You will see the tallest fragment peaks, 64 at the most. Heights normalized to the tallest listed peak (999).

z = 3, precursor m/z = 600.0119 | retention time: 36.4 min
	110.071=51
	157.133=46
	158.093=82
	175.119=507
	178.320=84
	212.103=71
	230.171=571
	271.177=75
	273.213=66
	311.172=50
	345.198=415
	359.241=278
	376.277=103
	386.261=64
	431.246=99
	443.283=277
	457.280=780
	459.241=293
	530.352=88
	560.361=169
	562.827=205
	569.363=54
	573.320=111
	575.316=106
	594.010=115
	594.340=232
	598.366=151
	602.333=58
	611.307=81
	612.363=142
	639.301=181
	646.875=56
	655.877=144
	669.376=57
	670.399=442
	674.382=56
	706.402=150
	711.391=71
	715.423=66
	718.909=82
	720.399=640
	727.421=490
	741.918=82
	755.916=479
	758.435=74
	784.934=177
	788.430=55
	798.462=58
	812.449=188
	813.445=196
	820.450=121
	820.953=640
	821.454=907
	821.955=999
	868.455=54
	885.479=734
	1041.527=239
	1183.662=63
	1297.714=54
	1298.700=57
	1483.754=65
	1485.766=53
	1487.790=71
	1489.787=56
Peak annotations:
158.093  y1-NH3
175.119  y1
212.103  NP internal
230.171  intact tag
271.177  y2-NH3
311.172  PNV internal
345.198  b1
359.241  y3
431.246  a2
457.280  b4^2
459.241  b2
562.827  b6^2
569.363  NPK(+229.16) internal
575.316  y5
594.010  precursor-H2O^3
594.340  precursor-NH3^3
612.363  b7^2
646.875  b8-H2O^2
655.877  b8^2
670.399  y10^2
674.382  y6
711.391  b9-H2O^2
718.909  y11-NH3^2
720.399  b9^2
727.421  y11^2
755.916  b10^2
788.430  y7
868.455  y8-NH3
885.479  y8
Likeliest peptide: (+229.16)-DNPK(+229.16)PNVSEALR
Reliability: confident, 99%
Monoisotopic mass: 1797.0150 Da | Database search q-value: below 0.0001 | Organism: Homo sapiens | Precursor neutral mass: 1797.014 Da | Order not fixed by the main ion series: P3-K4

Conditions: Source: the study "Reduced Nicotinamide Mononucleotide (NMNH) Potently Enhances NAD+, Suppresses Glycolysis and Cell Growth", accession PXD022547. The sample was sourced from Homo sapiens. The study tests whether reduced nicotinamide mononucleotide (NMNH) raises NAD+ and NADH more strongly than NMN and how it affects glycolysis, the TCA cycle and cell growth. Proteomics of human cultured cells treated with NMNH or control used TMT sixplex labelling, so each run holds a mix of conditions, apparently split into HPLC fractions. The sample: material: cultured cells. Proteins were digested with trypsin. Fragment spectra were generated by HCD and measured on Orbitrap Fusion Lumos.